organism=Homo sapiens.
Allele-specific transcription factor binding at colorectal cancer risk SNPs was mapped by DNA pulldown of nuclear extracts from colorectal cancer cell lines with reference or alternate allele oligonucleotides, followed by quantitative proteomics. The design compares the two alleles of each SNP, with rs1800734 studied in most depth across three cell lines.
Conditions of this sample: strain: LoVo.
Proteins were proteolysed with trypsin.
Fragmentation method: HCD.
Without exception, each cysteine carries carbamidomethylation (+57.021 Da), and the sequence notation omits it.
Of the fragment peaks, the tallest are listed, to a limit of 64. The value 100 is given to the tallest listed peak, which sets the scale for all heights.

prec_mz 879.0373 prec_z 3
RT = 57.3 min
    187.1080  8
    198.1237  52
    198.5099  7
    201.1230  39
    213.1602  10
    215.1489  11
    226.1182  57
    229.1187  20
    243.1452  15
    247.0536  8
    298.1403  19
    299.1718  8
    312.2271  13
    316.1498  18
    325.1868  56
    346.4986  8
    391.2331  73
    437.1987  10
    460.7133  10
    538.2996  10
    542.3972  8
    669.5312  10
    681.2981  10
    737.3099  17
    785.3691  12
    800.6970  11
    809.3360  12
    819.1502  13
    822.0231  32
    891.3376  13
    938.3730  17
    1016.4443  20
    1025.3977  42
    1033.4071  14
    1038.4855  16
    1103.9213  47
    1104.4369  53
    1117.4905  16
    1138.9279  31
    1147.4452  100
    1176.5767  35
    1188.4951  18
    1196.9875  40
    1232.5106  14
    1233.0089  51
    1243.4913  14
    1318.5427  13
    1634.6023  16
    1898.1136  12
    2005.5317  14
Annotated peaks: 391.2331: y3+, 538.2996: y4+, 785.3691: y6+, 1634.6023: y14+, 1103.9213: y19++, 1147.4452: y20++, 1196.9875: y21++, 1232.5106: y22++, 243.1452: b2+, 1318.5427: b12+, 1138.9279: y20-NH3++, 1188.4951: y21-NH3++, 226.1182: b2-NH3+, 325.1868: b3-NH3+, 809.3360: b15-NH3++, 215.1489: a2+, 187.1080: int VS
Shortlist:
- (+43.01)-KAVSGYQSHDDSSDNSECSFPFK [0.90]
Modifications: carbamylation on the N-terminus
Chemical formula: C110H159N31O43S
Intensity explained: 45%
Bonds covered: 9 of 22
From protein: Zinc finger MYM-type protein 2 (ZMYM2, Q9UBW7)
Residues: 1049-1071
Species: Homo sapiens
Residues the ladder does not order: G5-H9, D10-S12, S13-E17, C18-S19, P21-K23